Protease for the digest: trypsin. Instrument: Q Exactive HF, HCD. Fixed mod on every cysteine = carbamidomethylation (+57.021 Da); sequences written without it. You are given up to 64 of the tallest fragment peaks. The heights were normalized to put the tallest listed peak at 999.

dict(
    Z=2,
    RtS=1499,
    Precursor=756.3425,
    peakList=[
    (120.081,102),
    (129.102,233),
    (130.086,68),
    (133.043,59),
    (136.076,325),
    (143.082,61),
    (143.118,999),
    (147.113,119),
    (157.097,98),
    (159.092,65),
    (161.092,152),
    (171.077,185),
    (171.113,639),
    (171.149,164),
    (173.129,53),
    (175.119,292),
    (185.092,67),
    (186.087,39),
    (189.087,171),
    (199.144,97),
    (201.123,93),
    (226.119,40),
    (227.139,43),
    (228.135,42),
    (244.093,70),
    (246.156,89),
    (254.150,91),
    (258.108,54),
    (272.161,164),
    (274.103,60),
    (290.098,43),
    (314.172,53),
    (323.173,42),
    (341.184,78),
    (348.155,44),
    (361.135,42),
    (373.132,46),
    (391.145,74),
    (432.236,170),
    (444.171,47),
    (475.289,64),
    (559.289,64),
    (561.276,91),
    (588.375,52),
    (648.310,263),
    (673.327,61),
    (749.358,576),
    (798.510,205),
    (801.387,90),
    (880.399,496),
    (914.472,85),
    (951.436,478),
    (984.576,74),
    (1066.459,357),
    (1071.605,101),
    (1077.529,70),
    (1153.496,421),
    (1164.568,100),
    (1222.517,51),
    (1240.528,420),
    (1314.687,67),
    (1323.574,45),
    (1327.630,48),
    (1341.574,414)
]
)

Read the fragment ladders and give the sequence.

For precursor m/z 756.3425 and charge 2+: neutral mass 1510.670 Da.

y ladder as read from the C-terminus, with water plus a proton (19.018) as the base:
y1 175.119: +156.101 = R
y2 246.156: +71.037 = A
y3 432.236: +186.080 = W
y4 561.276: +129.040 = E
y5 648.310: +87.034 = S
y6 749.358: +101.048 = T
y7 880.399: +131.041 = M
y8 951.436: +71.037 = A
y9 1066.459: +115.023 = D
y10 1153.496: +87.037 = S
y11 1240.528: +87.032 = S
y12 1341.574: +101.046 = T
End of the y ladder to MH+: 170.10 = perhaps A + V, or G + L/I (order unknown)

b series, N-terminal end first, starting from the mass of a proton (1.007):
b2 171.113: +170.106 = perhaps A + V, or G + L/I (order unknown)
b3 272.161: +101.048 = T

Reading, N- to C-terminus: <170.106>TSSDAMTSEWAR (unresolved stretches are given as masses).

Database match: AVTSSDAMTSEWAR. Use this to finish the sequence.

AV accounts for the 170.106 gap (calc. 170.106).
Total: 1510.672 Da calculated, 1510.670 Da from the precursor.

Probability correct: 0.99
Marked peaks: 143.118 = a2 | 159.092 = W immonium | 161.092 = internal TS-CO | 171.077 = internal TS-H2O | 171.113 = b2 | 173.129 = internal VT-CO | 175.119 = y1 | 189.087 = internal TS | 201.123 = internal VT | 246.156 = y2 | 254.150 = b3-H2O | 272.161 = b3 | 274.103 = internal SDA | 290.098 = internal SSD | 341.184 = b4-H2O | 361.135 = internal SSDA | 391.145 = internal TSSD | 432.236 = y3 | 561.276 = y4 | 648.310 = y5 | 749.358 = y6 | 880.399 = y7 | 951.436 = y8 | 1066.459 = y9 | 1153.496 = y10 | 1222.517 = y11-H2O | 1240.528 = y11 | 1323.574 = y12-H2O | 1341.574 = y12